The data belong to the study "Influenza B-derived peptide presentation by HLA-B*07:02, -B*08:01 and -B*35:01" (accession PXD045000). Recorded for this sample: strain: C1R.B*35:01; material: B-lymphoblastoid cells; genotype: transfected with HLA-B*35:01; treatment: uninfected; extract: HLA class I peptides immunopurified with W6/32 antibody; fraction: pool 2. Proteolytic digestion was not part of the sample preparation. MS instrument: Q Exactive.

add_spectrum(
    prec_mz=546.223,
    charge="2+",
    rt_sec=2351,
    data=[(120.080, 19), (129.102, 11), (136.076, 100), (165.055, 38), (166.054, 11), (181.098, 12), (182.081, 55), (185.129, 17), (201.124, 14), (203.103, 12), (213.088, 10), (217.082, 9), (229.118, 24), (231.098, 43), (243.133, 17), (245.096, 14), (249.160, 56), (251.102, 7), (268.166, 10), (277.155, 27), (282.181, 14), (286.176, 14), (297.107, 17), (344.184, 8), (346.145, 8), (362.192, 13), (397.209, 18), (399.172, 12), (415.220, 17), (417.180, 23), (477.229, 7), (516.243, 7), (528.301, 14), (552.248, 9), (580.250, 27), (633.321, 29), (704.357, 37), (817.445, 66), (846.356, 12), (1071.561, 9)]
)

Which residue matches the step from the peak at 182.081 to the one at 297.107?
The spacing of 115.026 matches aspartate (D), whose residue mass is 115.027.

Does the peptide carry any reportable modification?
Yes. To report: oxidation on M1.

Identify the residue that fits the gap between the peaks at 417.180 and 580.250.
Delta = 163.070; match: tyrosine (Y) (residue mass 163.063).

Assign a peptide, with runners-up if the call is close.
M[Oxidation]PTAYNTDY - confident

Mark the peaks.
136.076,imm. Y
182.081,y1
580.250,b5
417.180,b4
297.107,y2
245.096,b2
399.172,b4-H2O
181.098,b2-CH4SO
552.248,a5
346.145,b3
516.243,b5-CH4SO

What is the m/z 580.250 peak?
Ion b5 is the peak at m/z 580.250: the first 5 residues (MPTAY), charge 1+.

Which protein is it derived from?
Myocyte-specific enhancer factor 2A (MEF2A, Q02078), residues 332 to 340; it is shared, with other genes numbering 1.

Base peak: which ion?
m/z 136.076 is identified as imm. Y, representing the immonium ion of tyrosine.